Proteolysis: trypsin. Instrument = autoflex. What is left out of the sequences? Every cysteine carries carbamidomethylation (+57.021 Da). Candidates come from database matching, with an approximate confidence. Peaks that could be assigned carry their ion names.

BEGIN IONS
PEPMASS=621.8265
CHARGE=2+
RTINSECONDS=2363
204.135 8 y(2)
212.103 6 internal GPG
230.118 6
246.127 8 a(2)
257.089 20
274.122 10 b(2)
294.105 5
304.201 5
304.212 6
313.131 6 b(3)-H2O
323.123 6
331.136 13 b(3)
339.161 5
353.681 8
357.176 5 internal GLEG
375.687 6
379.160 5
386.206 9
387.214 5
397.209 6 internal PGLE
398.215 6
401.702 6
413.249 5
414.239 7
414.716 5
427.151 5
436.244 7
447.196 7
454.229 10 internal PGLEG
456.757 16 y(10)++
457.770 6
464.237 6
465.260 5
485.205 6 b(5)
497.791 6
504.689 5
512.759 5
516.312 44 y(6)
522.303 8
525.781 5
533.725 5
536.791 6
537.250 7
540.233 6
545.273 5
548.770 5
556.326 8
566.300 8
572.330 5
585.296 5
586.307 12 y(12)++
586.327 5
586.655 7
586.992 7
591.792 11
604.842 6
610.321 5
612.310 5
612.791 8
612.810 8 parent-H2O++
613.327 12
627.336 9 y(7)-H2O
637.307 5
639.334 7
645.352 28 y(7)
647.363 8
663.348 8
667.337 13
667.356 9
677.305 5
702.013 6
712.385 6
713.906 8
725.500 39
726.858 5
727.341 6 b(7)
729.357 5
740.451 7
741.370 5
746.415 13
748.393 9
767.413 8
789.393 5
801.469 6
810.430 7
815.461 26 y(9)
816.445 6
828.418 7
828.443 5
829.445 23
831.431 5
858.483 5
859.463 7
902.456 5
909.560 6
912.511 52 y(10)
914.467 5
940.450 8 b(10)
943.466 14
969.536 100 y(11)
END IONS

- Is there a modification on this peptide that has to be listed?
  Yes; oxidation on W2.

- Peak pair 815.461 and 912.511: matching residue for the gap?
  Here the gap is 97.050, a match for proline (P) with its residue mass of 97.053.

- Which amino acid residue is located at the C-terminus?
  That is lysine (K).

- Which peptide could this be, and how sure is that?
  AW[+15.9949]GPGLEGGVVGK, good, 90%

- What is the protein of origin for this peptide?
  Filamin-A (FLNA, P21333), residues 581 to 593.

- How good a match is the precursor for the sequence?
  Computed m/z 621.8275, giving -1.6 ppm error.

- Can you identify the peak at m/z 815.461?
  m/z 815.461 corresponds to y(9), i.e. the last 9 residues (GLEGGVVGK), charge 1+.